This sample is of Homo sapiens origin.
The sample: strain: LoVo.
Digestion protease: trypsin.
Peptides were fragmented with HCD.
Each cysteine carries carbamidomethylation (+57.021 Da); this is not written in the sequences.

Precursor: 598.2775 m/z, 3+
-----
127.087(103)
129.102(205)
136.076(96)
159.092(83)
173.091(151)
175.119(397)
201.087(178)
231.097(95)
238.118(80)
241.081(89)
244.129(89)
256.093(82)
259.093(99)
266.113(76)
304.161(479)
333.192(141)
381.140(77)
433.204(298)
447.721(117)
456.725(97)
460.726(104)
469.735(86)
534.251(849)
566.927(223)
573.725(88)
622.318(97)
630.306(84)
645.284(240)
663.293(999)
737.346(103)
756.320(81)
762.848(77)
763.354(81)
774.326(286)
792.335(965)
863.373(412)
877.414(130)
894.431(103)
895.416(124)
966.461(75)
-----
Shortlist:
#1 [Carbamyl]-EKDKIDGTAEETEER 99%
Modified residues: carbamylation on the N-terminus
Theoretical neutral mass: 1791.8123 Da
Precursor error: -0.9 ppm
Source protein: Nuclear receptor corepressor 1 (NCOR1, O75376)
Position in protein: 550-564
Precursor neutral mass: 1791.811 Da
Fragment matches: 175.12 -> y(1) +R, 304.16 -> y(2) +E, 433.20 -> y(3) +E, 534.25 -> y(4) +T, 663.29 -> y(5) +E, 792.34 -> y(6) +E, 863.37 -> y(7) +A, 645.28 -> y(5)-H2O, 774.33 -> y(6)-H2O, 456.73 -> b(8)-H2O^2, 173.09 -> internal-TA, 201.09 -> internal-AE, 231.10 -> internal-ET, 241.08 -> internal-EE-H2O, 244.13 -> internal-KD, 259.09 -> internal-EE